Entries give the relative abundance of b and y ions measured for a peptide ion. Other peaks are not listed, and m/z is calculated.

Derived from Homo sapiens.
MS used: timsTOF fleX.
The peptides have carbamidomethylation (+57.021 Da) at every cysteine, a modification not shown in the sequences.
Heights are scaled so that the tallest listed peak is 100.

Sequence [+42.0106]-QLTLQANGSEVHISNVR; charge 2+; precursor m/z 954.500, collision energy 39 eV
(955.484 100%) = b9
(953.516 76%) = y8
(1040.548 64%) = y9
(868.452 17%) = b8
(1433.738 16%) = b13

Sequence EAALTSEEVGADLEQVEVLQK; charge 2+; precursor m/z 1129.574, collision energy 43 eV
(486.256 100%) = b5
(930.441 100%) = b9
(573.288 94%) = b6
(616.366 91%) = y5
(1173.527 86%) = b12
(385.208 81%) = b4
(388.255 74%) = y3
(715.435 68%) = y6
(843.493 68%) = y7
(1328.706 59%) = y12
(1058.500 56%) = b11
(1427.774 56%) = y13
(1543.712 51%) = b15
(1200.647 50%) = y10
(702.330 40%) = b7
(987.463 40%) = b10
(487.324 38%) = y4
(972.536 35%) = y8
(1085.620 27%) = y9
(1271.684 27%) = y11
(1415.654 24%) = b14
(831.373 17%) = b8

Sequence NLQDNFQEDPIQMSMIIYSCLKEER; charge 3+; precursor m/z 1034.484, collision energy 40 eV
(655.842 100%) = y10++
(1259.095 97%) = y20++
(1185.561 85%) = y19++
(1121.531 84%) = y18++
(1104.459 75%) = b9
(356.193 74%) = b3
(999.496 71%) = y16++
(1316.116 68%) = y21++
(1437.659 62%) = y23++
(471.220 53%) = b4
(732.331 50%) = b6
(1057.010 50%) = y17++
(1373.630 44%) = y22++
(989.432 37%) = b8
(921.446 13%) = y7

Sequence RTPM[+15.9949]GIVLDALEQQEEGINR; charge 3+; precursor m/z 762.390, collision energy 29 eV
(784.909 100%) = b14++
(592.329 93%) = b11++
(942.462 87%) = b17++
(717.353 80%) = y6
(845.411 78%) = y7
(720.879 77%) = b13++
(672.350 72%) = b6
(771.418 72%) = b7
(459.267 71%) = y4
(884.502 70%) = b8
(289.162 55%) = y2
(913.951 55%) = b16++
(999.004 53%) = b18++
(551.760 51%) = y9++
(588.310 46%) = y5
(849.430 43%) = b15++
(1102.512 43%) = y9
(999.529 40%) = b9
(1070.566 33%) = b10
(535.787 28%) = b10++
(1286.634 11%) = y11

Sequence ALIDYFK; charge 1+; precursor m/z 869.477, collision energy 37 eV
(298.213 100%) = b3
(798.440 39%) = y6
(723.371 34%) = b6
(572.271 33%) = y4
(685.356 18%) = y5

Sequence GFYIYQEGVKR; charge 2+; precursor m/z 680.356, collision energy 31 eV
(459.304 100%) = y4
(772.366 98%) = b6
(716.405 83%) = y6
(958.430 81%) = b8
(368.160 76%) = b3
(481.245 75%) = b4
(992.552 75%) = y8
(588.346 65%) = y5
(644.308 60%) = b5
(879.468 59%) = y7
(402.282 32%) = y3
(1155.616 30%) = y9

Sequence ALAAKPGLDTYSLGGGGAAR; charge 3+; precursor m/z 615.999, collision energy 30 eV
(545.279 100%) = y7
(760.397 67%) = y16++
(551.301 63%) = b11++
(431.236 62%) = y5
(373.201 57%) = y9++
(831.434 56%) = y18++
(795.915 50%) = y17++
(469.769 48%) = b10++
(1009.506 46%) = y11
(745.395 45%) = y9
(594.817 44%) = b12++
(658.363 44%) = y8
(938.531 37%) = b10
(837.483 35%) = b9
(619.312 32%) = y13++
(327.203 31%) = b4
(1188.626 21%) = b12
(722.456 20%) = b8
(1391.691 20%) = y15
(696.349 17%) = y15++
(908.458 14%) = y10
(488.258 8%) = y6

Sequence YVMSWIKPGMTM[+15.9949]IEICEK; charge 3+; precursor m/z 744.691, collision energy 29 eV
(876.430 100%) = y14++
(721.337 83%) = b12++
(777.880 80%) = b13++
(938.432 69%) = y7
(1193.585 57%) = b10
(597.296 44%) = b10++
(791.397 44%) = y6
(520.244 32%) = y8++
(780.375 32%) = b6
(1039.480 23%) = y8

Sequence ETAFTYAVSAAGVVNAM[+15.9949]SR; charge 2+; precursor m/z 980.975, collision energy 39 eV
(784.351 100%) = b7
(920.462 82%) = y9
(883.420 77%) = b8
(792.403 65%) = y7
(1248.636 59%) = y13
(1177.599 55%) = y12
(991.499 53%) = y10
(594.266 50%) = y5
(1041.489 41%) = b10
(693.335 31%) = y6
(849.425 29%) = y8
(1169.547 26%) = b12
(1078.531 13%) = y11

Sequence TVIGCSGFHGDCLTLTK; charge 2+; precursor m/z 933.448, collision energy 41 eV
(959.440 100%) = b9
(1505.651 89%) = b14
(735.407 68%) = y6
(907.455 54%) = y8
(1335.636 46%) = y12
(1495.667 18%) = y13

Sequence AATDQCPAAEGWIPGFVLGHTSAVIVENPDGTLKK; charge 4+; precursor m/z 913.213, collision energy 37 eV
(883.476 100%) = y17++
(815.335 77%) = b8
(1134.031 72%) = b22++
(989.552 70%) = y19++
(1140.123 64%) = y22++
(886.372 63%) = b9
(359.156 60%) = b4
(1091.597 58%) = y21++
(1100.595 58%) = y10
(1001.526 57%) = y9
(872.484 54%) = y8
(647.245 53%) = b6
(1196.665 53%) = y23++
(487.215 52%) = b5
(1015.415 52%) = b10
(1072.436 37%) = b11
(1258.516 26%) = b12
(744.298 25%) = b7
(758.441 23%) = y7
(1169.550 23%) = b23++

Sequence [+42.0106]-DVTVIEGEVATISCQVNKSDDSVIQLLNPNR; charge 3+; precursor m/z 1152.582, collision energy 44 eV
(1500.259 100%) = y27++
(1153.669 94%) = y10
(1152.039 90%) = b21++
(1443.717 23%) = y26++